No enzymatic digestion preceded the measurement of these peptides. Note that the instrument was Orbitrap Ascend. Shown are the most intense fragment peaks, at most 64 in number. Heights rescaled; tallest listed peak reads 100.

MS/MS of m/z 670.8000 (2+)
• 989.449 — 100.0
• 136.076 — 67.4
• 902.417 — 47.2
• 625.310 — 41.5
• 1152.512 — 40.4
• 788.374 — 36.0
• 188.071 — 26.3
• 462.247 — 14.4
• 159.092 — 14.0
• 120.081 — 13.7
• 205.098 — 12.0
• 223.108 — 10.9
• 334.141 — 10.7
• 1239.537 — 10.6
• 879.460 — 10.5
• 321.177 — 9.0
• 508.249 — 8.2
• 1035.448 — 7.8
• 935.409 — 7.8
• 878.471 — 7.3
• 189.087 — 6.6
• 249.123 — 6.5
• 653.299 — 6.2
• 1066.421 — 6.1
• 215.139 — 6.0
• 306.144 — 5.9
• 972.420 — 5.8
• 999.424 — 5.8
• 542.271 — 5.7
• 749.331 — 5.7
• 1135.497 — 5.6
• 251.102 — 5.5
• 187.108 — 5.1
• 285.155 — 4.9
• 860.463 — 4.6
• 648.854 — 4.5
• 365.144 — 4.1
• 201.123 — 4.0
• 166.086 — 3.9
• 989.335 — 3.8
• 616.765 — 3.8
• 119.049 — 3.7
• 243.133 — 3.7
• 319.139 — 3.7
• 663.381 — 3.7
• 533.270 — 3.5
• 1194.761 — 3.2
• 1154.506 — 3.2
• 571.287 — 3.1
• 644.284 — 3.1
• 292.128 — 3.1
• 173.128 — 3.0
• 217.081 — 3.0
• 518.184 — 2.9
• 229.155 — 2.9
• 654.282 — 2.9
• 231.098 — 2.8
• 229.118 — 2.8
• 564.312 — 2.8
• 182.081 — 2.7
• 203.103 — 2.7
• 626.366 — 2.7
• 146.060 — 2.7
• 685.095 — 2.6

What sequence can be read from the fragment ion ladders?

The precursor appears at m/z 670.8000 with charge 2+; its neutral mass is 1339.585 Da.

We read the y series from the C-terminus, starting from water plus a proton (19.018):
y1 205.098: +186.080 = W
y2 306.144: +101.046 = T
y3 462.247: +156.103 = R
y4 625.310: +163.063 = Y
y5 788.374: +163.064 = Y
y6 902.417: +114.043 = N
y7 989.449: +87.032 = S
y8 1152.512: +163.063 = Y
y9 1239.537: +87.025 = S
What remains between the final y ion and the whole peptide (MH+)? 101.06 = T

b ladder, starting at 1.007 for a proton, read from the N-terminus:
b2 189.087: +188.080 = a gap consistent with G + M, or S + T
b? 1035.448: +846.361 = a gap of unknown composition
Last b -> MH+ - H2O (whole peptide): 287.13 = a gap consistent with M + R, or T + W

Matched to TSYSNYYRTW, 1339.583 Da calc.

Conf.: near certain, 99%
Interpreted peaks: 136.076 (Imm-Y); 159.092 (Imm-W); 189.087 (b2); 205.098 (y1); 223.108 (int. SY-CO); 251.102 (int. SY); 306.144 (y2); 334.141 (b3-H2O); 365.144 (int. YSN); 462.247 (y3); 625.310 (y4); 788.374 (y5); 902.417 (y6); 972.420 (y7-NH3); 989.449 (y7); 1035.448 (b8); 1152.512 (y8); 1239.537 (y9)